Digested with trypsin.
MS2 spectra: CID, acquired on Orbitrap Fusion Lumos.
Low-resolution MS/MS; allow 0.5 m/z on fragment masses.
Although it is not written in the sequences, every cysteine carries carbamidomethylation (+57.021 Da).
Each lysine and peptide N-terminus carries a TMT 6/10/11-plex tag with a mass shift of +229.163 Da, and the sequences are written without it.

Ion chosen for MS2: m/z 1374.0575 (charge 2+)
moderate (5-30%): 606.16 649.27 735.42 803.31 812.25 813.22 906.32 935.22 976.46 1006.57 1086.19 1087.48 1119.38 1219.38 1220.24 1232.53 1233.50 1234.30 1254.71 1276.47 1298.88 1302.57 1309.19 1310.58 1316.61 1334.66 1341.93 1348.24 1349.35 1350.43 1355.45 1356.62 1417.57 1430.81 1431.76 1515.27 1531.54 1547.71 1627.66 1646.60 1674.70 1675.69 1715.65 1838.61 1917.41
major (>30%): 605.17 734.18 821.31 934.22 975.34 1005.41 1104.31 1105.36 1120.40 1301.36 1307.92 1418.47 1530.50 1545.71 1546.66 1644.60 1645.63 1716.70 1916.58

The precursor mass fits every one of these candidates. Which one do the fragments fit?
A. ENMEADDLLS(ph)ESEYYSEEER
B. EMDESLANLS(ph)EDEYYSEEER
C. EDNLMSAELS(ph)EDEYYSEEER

The answer is B. Tally of matched b and y ions: 4 for A, 14 for B and 9 for C.

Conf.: 99%
Annotated peaks:
- b3, 605.17
- y8, 1104.31
- b7, 1005.41
- b12-H3PO4, 1545.71
- y13-H3PO4, 1644.60
- y7, 975.34
- y13-H3PO4+i, 1645.63
- b4, 734.18
- b6, 934.22
- y12-H3PO4, 1530.50
- b5, 821.31
- y14-H3PO4, 1715.65
- y12-H3PO4+i, 1531.54
- b3+i, 606.16
- b8, 1119.38
- b9, 1232.53
- y11-H3PO4, 1417.57
- b7+i, 1006.57
- b13-H3PO4, 1674.70
- y9, 1219.38
- y7+i, 976.46
- y6, 812.25
- b9+i, 1233.50
- b6+i, 935.22
- b5-H2O, 803.31
- y5, 649.27
- a6, 906.32
- y11, 1515.27